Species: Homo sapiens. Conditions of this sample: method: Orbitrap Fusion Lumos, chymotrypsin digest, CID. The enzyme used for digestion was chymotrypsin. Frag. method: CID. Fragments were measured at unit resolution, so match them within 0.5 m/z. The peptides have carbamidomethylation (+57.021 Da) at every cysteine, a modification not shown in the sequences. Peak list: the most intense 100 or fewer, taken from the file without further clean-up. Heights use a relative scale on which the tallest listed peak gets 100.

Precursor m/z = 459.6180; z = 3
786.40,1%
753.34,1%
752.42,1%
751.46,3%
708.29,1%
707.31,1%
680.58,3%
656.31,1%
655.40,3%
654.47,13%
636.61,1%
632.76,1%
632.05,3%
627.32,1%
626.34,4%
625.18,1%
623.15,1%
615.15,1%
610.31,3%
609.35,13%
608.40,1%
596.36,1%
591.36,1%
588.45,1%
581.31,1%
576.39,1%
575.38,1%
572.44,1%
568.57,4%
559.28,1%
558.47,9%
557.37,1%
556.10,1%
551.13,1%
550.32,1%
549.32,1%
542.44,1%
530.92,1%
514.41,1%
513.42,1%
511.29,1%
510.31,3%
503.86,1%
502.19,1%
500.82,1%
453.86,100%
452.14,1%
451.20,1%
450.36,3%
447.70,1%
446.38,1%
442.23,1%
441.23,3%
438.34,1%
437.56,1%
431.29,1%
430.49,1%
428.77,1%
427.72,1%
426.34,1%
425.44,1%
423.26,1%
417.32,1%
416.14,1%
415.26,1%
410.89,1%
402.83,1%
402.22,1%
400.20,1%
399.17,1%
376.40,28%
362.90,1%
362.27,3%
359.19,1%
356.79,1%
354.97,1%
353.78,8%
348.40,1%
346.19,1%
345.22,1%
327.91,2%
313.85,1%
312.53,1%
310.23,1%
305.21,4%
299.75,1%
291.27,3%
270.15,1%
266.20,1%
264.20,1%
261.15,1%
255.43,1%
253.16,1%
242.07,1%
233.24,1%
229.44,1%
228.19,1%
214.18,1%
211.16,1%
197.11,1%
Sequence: QLERVPPVIRGL
Assignment confidence: highly likely, 90%
Could also be: none close
Modified residues: none | Elemental formula: C62H109N19O16 | Intensity explained: 71% | Bond coverage: 3 of 11 | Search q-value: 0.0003 | Protein's organism: Homo sapiens | Observed mass: 1375.832 Da | Residues whose order the peaks leave open: Q1-L2, E3-V5, P7-L12
Fragment ions:
m/z 327.91: y6^2
m/z 362.27: b6^2
m/z 376.40: y7^2
m/z 441.23: y4-17
m/z 442.23: y4-17+i
m/z 453.86: p-18^3
m/z 510.31: b4-17
m/z 511.29: b4-17+i
m/z 568.57: y10^2
m/z 609.35: b5-17
m/z 610.31: b5-17+i
m/z 626.34: b5
m/z 627.32: b5+i
m/z 654.47: y6
m/z 655.40: y6+i
m/z 751.46: y7
m/z 752.42: y7+i